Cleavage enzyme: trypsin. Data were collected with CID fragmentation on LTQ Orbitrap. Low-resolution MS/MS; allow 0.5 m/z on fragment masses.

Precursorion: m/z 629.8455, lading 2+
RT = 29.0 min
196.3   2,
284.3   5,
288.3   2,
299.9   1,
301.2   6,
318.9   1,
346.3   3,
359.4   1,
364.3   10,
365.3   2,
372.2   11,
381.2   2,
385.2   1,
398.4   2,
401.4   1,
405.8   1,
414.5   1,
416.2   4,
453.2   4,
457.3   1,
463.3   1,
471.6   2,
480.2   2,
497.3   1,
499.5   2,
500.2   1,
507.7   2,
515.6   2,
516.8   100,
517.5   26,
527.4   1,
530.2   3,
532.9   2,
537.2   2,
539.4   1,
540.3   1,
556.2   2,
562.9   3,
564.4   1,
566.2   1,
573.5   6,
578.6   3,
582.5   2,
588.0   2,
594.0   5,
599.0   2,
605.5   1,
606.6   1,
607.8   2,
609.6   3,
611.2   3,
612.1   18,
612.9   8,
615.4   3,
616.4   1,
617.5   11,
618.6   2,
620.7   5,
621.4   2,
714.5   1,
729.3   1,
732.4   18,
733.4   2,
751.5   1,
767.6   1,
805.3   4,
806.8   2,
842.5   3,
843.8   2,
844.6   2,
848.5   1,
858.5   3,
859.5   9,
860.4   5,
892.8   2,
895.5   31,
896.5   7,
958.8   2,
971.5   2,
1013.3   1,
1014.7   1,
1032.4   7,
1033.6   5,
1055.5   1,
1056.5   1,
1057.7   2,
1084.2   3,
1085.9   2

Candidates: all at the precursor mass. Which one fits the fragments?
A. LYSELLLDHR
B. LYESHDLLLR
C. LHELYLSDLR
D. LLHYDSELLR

Selected: D, LLHYDSELLR. Compare the matched b and y ions: 6 for A, 7 for B, 5 for C and 15 for D.

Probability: 0.99
Annotated peaks: b3-H2O 346.3 | b3 364.3 | b3 13C 365.3 | y8++ 516.8 | y4 530.2 | y9++ 573.5 | y5 617.5 | y5 13C 618.6 | y6 732.4 | y6 13C 733.4 | b7 858.5 | y7 895.5 | y7 13C 896.5 | b8 971.5 | y8 1032.4